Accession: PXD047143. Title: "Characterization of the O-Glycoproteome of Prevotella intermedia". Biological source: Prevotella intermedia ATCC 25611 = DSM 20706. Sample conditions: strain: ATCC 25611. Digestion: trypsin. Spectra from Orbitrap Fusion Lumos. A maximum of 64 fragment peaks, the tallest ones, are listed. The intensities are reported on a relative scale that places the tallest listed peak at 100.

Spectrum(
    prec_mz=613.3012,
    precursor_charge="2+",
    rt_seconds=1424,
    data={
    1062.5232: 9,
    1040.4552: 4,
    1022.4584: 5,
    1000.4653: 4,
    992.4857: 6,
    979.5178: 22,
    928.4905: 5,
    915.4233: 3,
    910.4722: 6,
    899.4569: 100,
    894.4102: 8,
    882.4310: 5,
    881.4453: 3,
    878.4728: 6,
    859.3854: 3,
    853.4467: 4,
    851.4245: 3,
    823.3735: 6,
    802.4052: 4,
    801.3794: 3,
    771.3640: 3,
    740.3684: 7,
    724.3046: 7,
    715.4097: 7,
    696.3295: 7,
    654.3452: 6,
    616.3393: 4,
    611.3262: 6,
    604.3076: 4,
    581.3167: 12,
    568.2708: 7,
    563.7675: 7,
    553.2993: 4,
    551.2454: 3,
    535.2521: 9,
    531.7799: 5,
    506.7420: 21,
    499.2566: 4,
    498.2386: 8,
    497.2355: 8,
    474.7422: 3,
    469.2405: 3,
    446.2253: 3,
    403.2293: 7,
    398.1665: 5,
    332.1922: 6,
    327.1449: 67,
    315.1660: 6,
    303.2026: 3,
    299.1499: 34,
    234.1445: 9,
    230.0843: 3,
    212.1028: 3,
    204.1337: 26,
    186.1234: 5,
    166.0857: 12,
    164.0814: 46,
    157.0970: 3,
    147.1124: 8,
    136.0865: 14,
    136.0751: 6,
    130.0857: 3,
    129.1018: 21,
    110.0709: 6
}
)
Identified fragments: y1 +K at 147.1124, y2 +G at 204.1337, y3 +Q at 332.1922, y4 +A at 403.2293, y6 +NV at 616.3393, y8 +GE at 802.4052, y9 +P at 899.4569, y10 +Y at 1062.5232, b1 +(+26.02)-H at 164.0814, b2 +Y at 327.1449, b6 at 724.3046, b7 +V at 823.3735, b8 +A at 894.4102, b9 +Q at 1022.4584, y1-18 at 129.1018, y1-17 at 130.0857, y2-18 at 186.1234, y3-17 at 315.1660, y9-18 at 881.4453, y9-17 at 882.4310, a1 at 136.0865, a2 at 299.1499, internal-PGEN at 398.1665, internal-PGENV at 497.2355, internal-PGENVA at 568.2708, imm. H at 110.0709, imm. Y at 136.0751
Interpretation: (+26.02)-HYPGENVAQGK
Reliability: strong, 85%
Modifications: an acetaldehyde adduct on the N-terminus; Monoisotopic mass: 1224.5887 Da; Error: -0.7 ppm; Intensity explained: 65%; Bond coverage: 9 of 10; Protein: Large ribosomal subunit protein bL27 (rpmA, A0A0H5B463); Protein positions: 45-55; Precursor neutral mass: 1224.588 Da